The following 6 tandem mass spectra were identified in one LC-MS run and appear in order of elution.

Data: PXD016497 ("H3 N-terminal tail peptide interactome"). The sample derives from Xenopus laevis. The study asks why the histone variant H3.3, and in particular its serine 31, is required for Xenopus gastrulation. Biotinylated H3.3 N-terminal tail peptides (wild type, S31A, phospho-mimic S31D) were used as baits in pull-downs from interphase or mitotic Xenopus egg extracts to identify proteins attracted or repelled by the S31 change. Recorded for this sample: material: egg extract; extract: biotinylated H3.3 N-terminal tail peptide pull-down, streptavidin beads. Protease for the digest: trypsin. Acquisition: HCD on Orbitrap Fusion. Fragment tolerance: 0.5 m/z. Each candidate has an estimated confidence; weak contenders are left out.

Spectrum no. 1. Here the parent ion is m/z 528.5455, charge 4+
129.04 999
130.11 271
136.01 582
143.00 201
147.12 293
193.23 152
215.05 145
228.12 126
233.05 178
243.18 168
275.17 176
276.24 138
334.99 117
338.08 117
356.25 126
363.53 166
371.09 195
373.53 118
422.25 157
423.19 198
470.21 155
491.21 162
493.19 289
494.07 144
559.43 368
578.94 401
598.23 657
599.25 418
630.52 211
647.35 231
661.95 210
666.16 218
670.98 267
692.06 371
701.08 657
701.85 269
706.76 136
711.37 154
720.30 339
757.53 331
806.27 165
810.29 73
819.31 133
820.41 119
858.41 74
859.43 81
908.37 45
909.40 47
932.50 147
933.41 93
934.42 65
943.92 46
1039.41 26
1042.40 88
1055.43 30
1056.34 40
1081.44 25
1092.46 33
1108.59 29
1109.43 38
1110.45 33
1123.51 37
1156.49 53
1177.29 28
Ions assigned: 129.04 is y1-H2O; 701.08 is y13++; 598.23 is b7; 578.94 is y11++; 720.30 is y7; 757.53 is y14++; 147.12 is y1; 493.19 is y4; 661.95 is y20+++; 275.17 is y2; 422.25 is y3; 470.21 is b5; 711.37 is b8; 932.50 is y9; 819.31 is y8; 228.12 is b2; 356.25 is b8++ or b3; 338.08 is b3-H2O; 933.41 is y9 M+1; 1042.40 is b11; 1156.49 is y11
Assignment: KVQGGGALEDSHLVAGVAFKK (99%)
Mass error: -0.3 ppm
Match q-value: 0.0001
Order not shown by the fragments: Q3-G5, G6-A7, E9-D10, A15-V17

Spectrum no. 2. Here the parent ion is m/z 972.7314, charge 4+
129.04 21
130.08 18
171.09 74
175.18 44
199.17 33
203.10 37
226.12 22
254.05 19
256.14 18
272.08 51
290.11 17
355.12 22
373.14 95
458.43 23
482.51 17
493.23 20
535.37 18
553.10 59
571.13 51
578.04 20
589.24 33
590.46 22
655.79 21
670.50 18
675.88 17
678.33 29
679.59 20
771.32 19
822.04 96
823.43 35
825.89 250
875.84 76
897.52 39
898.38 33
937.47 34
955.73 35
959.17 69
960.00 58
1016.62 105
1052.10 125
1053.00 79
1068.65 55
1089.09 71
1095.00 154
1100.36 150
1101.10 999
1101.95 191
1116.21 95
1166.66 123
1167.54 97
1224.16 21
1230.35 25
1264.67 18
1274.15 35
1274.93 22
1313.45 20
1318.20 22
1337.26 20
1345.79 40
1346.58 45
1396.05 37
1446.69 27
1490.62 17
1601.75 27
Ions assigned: 1095.00 is y32-NH3+++ or y32-H2O+++; 1052.10 is y20++; 1166.66 is y34+++; 1016.62 is y19++; 373.14 is b4-H2O; 1116.21 is y21++; 272.08 is b3-H2O; 175.18 is a2; 1345.79 is y26++; 203.10 is b2; 589.24 is b6; 1601.75 is y31++; 1230.35 is y23++; 129.04 is y1-H2O; 290.11 is b3
Assignment: TTSTPTPPQSTVGSSEVQANGESVHHVTVVVRPDDGSK (90%)
Mass error: +0.8 ppm
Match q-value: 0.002
Order not shown by the fragments: P5-T6, P8-V12, G13-S15, E16-V17, N20-K38

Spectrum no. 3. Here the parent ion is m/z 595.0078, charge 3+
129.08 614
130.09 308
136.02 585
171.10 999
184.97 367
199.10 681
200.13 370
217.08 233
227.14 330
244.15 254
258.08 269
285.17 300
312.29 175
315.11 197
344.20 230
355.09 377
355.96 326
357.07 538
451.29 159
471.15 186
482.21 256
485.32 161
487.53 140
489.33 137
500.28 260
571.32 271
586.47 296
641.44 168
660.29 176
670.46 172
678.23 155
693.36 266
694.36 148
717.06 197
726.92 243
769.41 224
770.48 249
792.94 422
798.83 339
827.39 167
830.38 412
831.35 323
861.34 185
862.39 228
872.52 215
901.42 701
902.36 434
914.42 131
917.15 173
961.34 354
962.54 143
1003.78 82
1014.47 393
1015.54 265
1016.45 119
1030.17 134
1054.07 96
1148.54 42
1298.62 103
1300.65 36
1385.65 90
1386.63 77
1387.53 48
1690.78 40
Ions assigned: 171.10 is a2; 901.42 is y9; 199.10 is b2; 129.08 is y1-H2O; 902.36 is y9 M+1; 792.94 is y16++; 830.38 is y8; 1014.47 is y10; 571.32 is y5-H2O; 258.08 is y2-NH3; 693.36 is y14++; 1015.54 is y10 M+1; 769.41 is b8; 660.29 is y6; 485.32 is b5; 451.29 is y9++; 1298.62 is y13; 1385.65 is y14; 1386.63 is y14 M+1
Assignment: VVAQSGNIIAGIANEAKK (90%)
Mass error: +0.9 ppm
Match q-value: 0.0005
Species: Xenopus laevis
Order not shown by the fragments: A3-Q4, G6-I8, G11-I12, A13-K18

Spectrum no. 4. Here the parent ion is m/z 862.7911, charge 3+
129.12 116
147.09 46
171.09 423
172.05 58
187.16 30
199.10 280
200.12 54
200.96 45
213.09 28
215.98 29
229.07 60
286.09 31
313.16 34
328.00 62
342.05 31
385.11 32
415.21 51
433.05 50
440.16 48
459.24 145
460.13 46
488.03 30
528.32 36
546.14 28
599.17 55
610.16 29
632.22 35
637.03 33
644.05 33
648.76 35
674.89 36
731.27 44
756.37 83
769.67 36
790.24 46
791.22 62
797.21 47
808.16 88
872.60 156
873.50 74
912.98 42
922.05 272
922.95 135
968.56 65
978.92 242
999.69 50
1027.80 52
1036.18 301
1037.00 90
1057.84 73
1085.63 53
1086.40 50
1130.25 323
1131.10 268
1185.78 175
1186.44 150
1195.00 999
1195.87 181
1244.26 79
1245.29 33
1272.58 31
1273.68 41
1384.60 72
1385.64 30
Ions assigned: 1195.00 is y22++; 171.09 is a2; 1130.25 is y21++; 1036.18 is y19++; 199.10 is b2; 922.05 is y17++; 978.92 is y18++; 1185.78 is y22-H2O++; 872.60 is y16++; 459.24 is y4; 129.12 is y1-H2O; 808.16 is y15++; 1244.26 is y23++; 328.00 is b3; 460.13 is y4 M+1; 147.09 is y1; 731.27 is y7; 637.03 is y12++; 385.11 is b4; 1272.58 is y12
Assignment: VVEGMDIVENLDRLGSQSGKPSKK (99%)
Mass error: +1.2 ppm
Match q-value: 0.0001
Order not shown by the fragments: N10-D12, R13-Q17, S18-K20, P21-K23

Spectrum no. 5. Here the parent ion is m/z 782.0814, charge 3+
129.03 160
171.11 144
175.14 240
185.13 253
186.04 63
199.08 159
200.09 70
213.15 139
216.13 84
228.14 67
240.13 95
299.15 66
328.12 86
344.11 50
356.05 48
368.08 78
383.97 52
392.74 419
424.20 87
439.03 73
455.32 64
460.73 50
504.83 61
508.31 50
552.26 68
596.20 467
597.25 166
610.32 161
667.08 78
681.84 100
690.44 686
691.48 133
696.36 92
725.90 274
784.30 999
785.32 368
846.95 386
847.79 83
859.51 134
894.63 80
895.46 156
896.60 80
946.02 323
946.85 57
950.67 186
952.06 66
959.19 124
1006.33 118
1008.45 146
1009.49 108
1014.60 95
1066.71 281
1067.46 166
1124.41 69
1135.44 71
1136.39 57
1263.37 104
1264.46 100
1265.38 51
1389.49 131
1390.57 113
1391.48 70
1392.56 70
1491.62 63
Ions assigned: 784.30 is b16++; 596.20 is b12-H2O++; 1066.71 is y20++; 185.13 is a2; 175.14 is y1; 610.32 is b6-NH3; 895.46 is y17++; 213.15 is b2; 859.51 is y16++; 959.19 is y18++; 1006.33 is y9; 1263.37 is y11; 1264.46 is y11 M+1; 696.36 is y12++; 1135.44 is y10; 1136.39 is y10 M+1
Assignment: VLSQQAGAVVKQEGGDNDLIFR (90%)
Mass error: +1.7 ppm
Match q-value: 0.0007
Order not shown by the fragments: V1-L2, S3-Q4, G7-V10, G14-D16, N17-F21

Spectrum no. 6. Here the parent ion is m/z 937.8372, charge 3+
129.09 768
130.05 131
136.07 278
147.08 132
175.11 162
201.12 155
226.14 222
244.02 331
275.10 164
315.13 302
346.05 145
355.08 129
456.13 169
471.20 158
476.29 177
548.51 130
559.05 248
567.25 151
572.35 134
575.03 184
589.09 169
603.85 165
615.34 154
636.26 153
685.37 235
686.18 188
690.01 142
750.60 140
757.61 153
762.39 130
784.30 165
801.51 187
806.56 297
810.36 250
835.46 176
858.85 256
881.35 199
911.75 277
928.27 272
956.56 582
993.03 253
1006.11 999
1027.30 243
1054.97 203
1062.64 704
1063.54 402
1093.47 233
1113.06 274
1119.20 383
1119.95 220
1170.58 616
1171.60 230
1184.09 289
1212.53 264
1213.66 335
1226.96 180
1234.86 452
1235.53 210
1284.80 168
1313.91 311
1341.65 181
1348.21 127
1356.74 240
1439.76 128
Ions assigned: 1006.11 is y19++; 129.09 is y1-H2O; 1062.64 is y20++; 1170.58 is y22++; 956.56 is y18++; 1234.86 is y23++; 1119.20 is y21++; 244.02 is b3; 806.56 is y15++; 136.07 is immonium Y; 1212.53 is y11; 1356.74 is y26++; 685.37 is y6; 226.14 is b3-H2O; 801.51 is b8; 1284.80 is y24++; 275.10 is y2; 636.26 is b13++; 147.08 is y1; 1439.76 is y13
Assignment: VSGVECLIVANDATVKGGSYYPITVKK (99%)
Mass error: +0.3 ppm
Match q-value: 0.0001
Order not shown by the fragments: S2-G3, A10-D12, V15-K16, G17-Y21, P22-V25